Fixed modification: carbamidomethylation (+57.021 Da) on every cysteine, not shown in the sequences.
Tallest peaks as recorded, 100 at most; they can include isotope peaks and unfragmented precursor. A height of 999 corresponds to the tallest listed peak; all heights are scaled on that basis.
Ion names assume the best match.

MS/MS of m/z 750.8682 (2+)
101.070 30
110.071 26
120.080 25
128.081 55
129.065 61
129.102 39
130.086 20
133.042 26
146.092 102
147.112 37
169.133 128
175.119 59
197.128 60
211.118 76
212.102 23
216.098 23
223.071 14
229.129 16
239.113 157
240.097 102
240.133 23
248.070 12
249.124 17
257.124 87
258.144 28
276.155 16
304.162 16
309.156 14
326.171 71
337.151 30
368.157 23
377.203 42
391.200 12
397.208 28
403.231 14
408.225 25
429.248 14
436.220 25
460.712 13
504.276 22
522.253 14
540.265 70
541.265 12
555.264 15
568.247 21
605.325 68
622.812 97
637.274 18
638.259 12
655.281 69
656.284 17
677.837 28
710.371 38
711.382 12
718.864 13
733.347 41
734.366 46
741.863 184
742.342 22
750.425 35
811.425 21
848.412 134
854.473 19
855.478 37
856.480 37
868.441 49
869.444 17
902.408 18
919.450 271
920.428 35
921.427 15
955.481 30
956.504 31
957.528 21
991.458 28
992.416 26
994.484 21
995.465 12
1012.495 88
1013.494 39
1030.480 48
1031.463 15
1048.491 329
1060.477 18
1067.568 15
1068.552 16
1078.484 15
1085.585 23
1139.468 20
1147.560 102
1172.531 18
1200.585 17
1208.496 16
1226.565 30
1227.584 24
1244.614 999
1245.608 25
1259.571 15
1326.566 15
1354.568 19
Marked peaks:
y11: 1244.614
y9: 1048.491
y8: 919.450
p-H2O^2: 741.863
b2-H2O: 239.113
y7: 848.412
int(PV-CO): 169.133
b2-NH3: 240.097
y10: 1147.560
y11^2: 622.812
b2: 257.124
int(PVE): 326.171
y5: 605.325
int(PV): 197.128
y1: 175.119
y9-H2O: 1030.480
y6: 734.366
b3-NH3: 337.151
a1: 101.070
int(PVEA): 397.208
y12-H2O^2: 677.837
b4-NH3: 436.220
y11 iso1: 1245.608
y11-NH3: 1227.584
y4: 504.276
y2: 304.162
a2: 229.129
y9-NH3: 1031.463
y3: 403.231
Peptide candidates: {"QQPVEANETTVER": "99%"}
Modified residues: none | Molecular formula: C61H101N19O25 | Monoisotopic mass: 1499.7216 Da | Mass error: +0.2 ppm | Share of listed intensity explained: 62% | Bond coverage: 11 of 12 | Measured neutral mass: 1499.722 Da

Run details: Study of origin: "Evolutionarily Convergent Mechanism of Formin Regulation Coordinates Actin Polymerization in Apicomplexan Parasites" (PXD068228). Sample origin: Toxoplasma gondii ME49. Conditions of this sample: strain: ME49; extract: in-gel tryptic digest. Proteins were digested with trypsin. Instrument for these spectra: Orbitrap Eclipse.